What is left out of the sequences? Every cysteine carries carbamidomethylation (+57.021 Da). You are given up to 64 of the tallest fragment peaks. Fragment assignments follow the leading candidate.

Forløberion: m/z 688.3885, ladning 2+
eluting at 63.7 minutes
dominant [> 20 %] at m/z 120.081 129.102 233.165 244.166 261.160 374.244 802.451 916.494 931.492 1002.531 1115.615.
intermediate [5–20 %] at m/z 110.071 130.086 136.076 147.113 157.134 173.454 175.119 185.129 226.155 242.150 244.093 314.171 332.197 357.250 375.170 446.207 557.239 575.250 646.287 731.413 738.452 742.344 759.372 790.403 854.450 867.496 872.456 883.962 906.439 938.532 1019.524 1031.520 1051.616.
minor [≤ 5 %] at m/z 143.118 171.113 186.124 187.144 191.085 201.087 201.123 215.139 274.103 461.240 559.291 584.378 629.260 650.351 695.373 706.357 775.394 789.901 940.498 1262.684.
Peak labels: [(147.11, "y1 +K"), (244.17, "y2 +P"), (357.25, "y3 +I"), (584.38, "y5 +NI"), (731.41, "y6 +M(+15.99)"), (802.45, "y7 +A"), (931.49, "y8 +E"), (1002.53, "y9 +A"), (1115.62, "y10 +L"), (1262.68, "y11 +F"), (261.16, "b2 +IF"), (374.24, "b3 +L"), (906.44, "b8"), (1019.52, "b9 +I"), (129.10, "y1-H2O"), (130.09, "y1-NH3"), (226.16, "y2-H2O"), (738.45, "y7-CH4SO"), (867.50, "y8-CH4SO"), (938.53, "y9-CH4SO"), (1051.62, "y10-CH4SO"), (233.17, "a2"), (157.13, "LA-CO internal"), (185.13, "LA internal"), (201.09, "AE internal"), (314.17, "LAE internal"), (332.20, "FLA internal"), (375.17, "M(+15.99)NI internal"), (446.21, "AM(+15.99)NI internal"), (461.24, "FLAE internal"), (120.08, "immonium F")]
Peptide call: IFLAEAM(+15.99)NIIPK
Assignment confidence: 99%
Elemental formula: C64H106N14O17S; Share of listed intensity explained: 76%; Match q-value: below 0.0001; Organism: Sulfurospirillum multivorans; Measured neutral mass: 1374.762 Da; Order taken from the database: none

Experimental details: Organisms in this study: Sulfurospirillum multivorans and Sulfurospirillum cavolei NBRC 109482. Proteomics of Sulfurospirillum multivorans and Sulfurospirillum cavolei to study fermentative hydrogen production. Cells were grown on pyruvate alone (fermentation) or pyruvate with fumarate as electron acceptor (respiration), and their proteomes were compared to identify the hydrogenase and enzymes involved in fermentation. Sample details: material: cells; extract: crude extract, short SDS gel cleanup. Digest: trypsin. How were the spectra acquired? On Orbitrap Fusion, using HCD.